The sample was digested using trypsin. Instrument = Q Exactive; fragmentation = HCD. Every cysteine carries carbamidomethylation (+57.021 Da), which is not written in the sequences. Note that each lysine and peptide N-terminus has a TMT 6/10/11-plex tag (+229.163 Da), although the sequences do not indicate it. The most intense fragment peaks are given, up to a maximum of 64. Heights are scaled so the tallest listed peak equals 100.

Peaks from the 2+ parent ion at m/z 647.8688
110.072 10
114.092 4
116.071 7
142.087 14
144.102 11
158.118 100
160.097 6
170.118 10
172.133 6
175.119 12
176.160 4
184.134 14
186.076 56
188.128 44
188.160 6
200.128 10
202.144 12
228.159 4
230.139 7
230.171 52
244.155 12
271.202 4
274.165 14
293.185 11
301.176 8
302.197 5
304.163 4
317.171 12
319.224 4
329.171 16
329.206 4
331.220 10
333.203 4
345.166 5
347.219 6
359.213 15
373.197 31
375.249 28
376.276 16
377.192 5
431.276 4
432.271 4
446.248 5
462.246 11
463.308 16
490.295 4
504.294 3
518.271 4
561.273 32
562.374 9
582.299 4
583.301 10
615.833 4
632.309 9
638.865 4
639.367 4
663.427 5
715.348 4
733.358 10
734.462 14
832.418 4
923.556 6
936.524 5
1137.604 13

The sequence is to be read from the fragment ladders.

The 2+ precursor at m/z 647.8688 corresponds to a neutral mass of 1293.723 Da.

We read the y series from the C-terminus, starting from water plus a proton (19.018):
y1 376.276: +357.258 = K(+229.16)
y2 463.308: +87.032 = S
y3 562.374: +99.066 = V
y4 663.427: +101.053 = T
y5 734.462: +71.035 = A
y7 936.524: +202.062 = a gap that may be A + M, or D + S (this step gives no order)
Last y -> MH+ (whole peptide): 358.21 = E with the terminal +229.16

Stepping through the b ions from the N-terminus, beginning from a proton (1.007):
b1 359.213: +358.206 = E with the terminal +229.16
b2 446.248: +87.035 = S
b3 561.273: +115.025 = D
b4 632.309: +71.036 = A
b5 733.358: +101.049 = T
b6 832.418: +99.060 = V
Mass difference, last b ion to MH+ minus H2O: 444.30 = a gap that may be K(+229.16) + S (this step gives no order)

The spectrum is assigned to ESDATVSK, calculated mass 1293.718 Da.

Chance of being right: 99%
Fragment matches: tag ion at 230.171; a1 at 331.220; b1 at 359.213; y1 at 376.276; b2 at 446.248; y2 at 463.308; b3 at 561.273; y3 at 562.374; b4 at 632.309; precursor-H2O^2 at 638.865; precursor-H2O^2 isotope at 639.367; y4 at 663.427; b5-H2O at 715.348; b5 at 733.358; y5 at 734.462; b6 at 832.418; y7 at 936.524